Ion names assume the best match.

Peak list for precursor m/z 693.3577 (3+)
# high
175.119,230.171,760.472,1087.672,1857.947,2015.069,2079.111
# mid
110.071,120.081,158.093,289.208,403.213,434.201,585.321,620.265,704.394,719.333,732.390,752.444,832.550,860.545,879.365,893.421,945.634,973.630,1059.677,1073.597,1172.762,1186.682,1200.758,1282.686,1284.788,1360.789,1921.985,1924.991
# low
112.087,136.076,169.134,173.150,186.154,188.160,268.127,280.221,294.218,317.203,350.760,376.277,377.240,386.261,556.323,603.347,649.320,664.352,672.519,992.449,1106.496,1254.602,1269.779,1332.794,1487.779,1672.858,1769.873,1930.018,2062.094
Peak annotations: y1 +R 175.12; y3 +PM 403.21; y4 +K(tmt) 760.47; y8 1282.69; b1 +(tmt)-S 317.20; b4 +M(ox)QG 649.32; y1-17 158.09; b4-64 585.32; b5-64 732.39; b9-64 1254.60; a1 289.21; immonium R-17 112.09; immonium F 120.08; immonium Y 136.08; tag ion 230.17
Suggested sequence: (tmt)-SM(ox)QGFPFYDK(tmt)PMR (99%)
Mods: a TMT 6/10/11-plex tag on the N-terminus, oxidation on M2 and a TMT 6/10/11-plex tag on K10; Molecular formula: C89[13C]8H146N20[15N]2O24S2; Calculated monoisotopic mass: 2077.0531 Da; Error: -0.9 ppm; From protein: U1 small nuclear ribonucleoprotein A (SNRPA, P09012); Observed mass: 2077.051 Da; Stretches of unproven order: M2-G4, P6-D9, P11-M12

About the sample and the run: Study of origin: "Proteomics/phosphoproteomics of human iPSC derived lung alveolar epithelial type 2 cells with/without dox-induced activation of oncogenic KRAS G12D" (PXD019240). Taxon: Homo sapiens. Sample conditions: strain: iPSC line with NKX2-1 GFP and SFTPC tdTomato reporters; material: iPSC-derived alveolar epithelial type 2 cells; genotype: doxycycline-inducible KRAS G12D in AAVS1; extract: whole proteome; tmt mix: doxycycline vs vehicle. Protein cleavage by trypsin. The peptides were measured on Q Exactive HF-X. Multiply charged fragments may be listed at their singly charged m/z, since the data were charge-deconvoluted.